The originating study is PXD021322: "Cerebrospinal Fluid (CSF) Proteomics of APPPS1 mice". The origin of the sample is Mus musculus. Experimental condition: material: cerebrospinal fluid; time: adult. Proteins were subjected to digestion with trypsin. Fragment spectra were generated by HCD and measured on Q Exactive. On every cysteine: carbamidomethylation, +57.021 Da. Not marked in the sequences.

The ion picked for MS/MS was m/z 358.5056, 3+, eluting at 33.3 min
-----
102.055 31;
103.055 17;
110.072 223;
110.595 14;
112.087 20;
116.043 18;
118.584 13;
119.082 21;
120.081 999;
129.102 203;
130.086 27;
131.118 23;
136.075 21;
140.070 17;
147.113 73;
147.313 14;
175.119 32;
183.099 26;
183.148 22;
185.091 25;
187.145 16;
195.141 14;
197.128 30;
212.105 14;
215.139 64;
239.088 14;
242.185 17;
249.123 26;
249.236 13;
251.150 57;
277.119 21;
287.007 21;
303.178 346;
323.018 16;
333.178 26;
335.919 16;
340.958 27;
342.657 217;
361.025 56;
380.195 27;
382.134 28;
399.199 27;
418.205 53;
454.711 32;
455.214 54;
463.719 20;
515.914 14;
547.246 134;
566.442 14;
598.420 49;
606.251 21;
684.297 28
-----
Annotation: 102.06 imm E, 110.07 imm H, 112.09 imm R-NH3, 120.08 imm F, 175.12 y1, 249.12 a2, 251.15 int. LH, 277.12 b2, 303.18 y2, 342.66 y5^2, 380.20 int. ELH, 382.13 int. HED, 399.20 y6^2, 418.21 y3, 454.71 y7-H2O^2, 463.72 y7^2, 547.25 y4
Peptide candidates: {"FELHEDQR": "99%"}
Modified residues: none; Precursor error: +1.1 ppm; Intensity explained: 68%; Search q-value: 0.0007; Species: Mus musculus; Precursor neutral mass: 1072.495 Da; Stretches of unproven order: none